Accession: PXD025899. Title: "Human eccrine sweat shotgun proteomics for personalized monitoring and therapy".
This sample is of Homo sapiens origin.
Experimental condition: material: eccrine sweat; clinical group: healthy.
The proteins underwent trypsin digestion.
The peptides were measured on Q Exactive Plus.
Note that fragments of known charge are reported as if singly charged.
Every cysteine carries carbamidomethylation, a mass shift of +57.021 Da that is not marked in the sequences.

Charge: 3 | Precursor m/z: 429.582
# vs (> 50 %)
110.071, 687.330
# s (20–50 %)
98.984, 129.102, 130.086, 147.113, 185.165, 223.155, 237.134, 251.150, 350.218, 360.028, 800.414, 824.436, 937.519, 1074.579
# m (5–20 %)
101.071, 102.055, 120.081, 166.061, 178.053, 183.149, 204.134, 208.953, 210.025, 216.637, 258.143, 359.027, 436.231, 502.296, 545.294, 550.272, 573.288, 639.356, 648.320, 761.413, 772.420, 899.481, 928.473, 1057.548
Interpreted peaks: 101.07 immonium Q, 110.07 immonium H, 129.10 y1-H2O, 130.09 y1-NH3, 147.11 y1, 185.17 a2, 223.16 internal HL-CO, 237.13 internal VH, 251.15 internal HL, 258.14 y2-NH3, 350.22 b3, 436.23 internal HLGQ, 502.30 y4, 639.36 y5, 824.44 y7, 899.48 b8, 937.52 y8, 1057.55 y9-NH3, 1074.58 y9
Putative peptide: IVHLGQHNLQK, 0.99
Mods: none
Molecular formula: C57H95N19O15
Intensity explained: 62%
Cleavages seen: 7 of 10
Species: Homo sapiens
Termini: one end was not made by the enzyme
Order not fixed by the main ion series: I1-V2, G5-Q6, L9-Q10